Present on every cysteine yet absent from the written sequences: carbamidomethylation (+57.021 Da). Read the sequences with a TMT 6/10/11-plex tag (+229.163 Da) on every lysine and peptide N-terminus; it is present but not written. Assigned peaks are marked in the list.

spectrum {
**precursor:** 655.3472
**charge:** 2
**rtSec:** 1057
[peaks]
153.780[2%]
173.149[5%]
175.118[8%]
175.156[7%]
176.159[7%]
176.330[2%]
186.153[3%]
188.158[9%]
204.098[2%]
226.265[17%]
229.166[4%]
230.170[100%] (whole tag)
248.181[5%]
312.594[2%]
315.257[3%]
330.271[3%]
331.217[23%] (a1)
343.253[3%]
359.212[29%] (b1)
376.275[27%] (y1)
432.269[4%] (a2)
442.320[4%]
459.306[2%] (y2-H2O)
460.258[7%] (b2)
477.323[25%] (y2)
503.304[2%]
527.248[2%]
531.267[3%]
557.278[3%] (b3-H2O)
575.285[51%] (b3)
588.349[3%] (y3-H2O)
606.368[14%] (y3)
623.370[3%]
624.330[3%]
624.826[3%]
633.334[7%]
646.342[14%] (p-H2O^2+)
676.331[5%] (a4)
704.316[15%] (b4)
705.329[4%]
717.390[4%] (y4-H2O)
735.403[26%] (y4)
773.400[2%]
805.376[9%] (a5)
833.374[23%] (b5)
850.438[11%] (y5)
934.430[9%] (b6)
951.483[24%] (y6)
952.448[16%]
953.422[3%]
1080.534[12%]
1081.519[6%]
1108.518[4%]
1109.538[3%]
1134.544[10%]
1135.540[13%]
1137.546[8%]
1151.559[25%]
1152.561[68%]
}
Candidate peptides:
1) ETDEETK: confident
Elemental formula: C49[13C]8H94N10[15N]2O22; Calculated monoisotopic mass: 1308.6815 Da; Precursor error: -1.2 ppm; Matched intensity: 60%; Protein match: DNA-directed RNA polymerase III subunit RPC4 (POLR3D, P05423); Neutral mass: 1308.680 Da; Order not fixed by the main ion series: none

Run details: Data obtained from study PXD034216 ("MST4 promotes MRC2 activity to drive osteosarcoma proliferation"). The sample comes from Homo sapiens. Recorded for this sample: strain: SaOS-2; material: osteosarcoma cells; tmt mix: MST4 overexpression and empty vector control, three replicates each. Peptides were generated by digestion with trypsin. The spectra come from Orbitrap Fusion, and fragmentation was by HCD.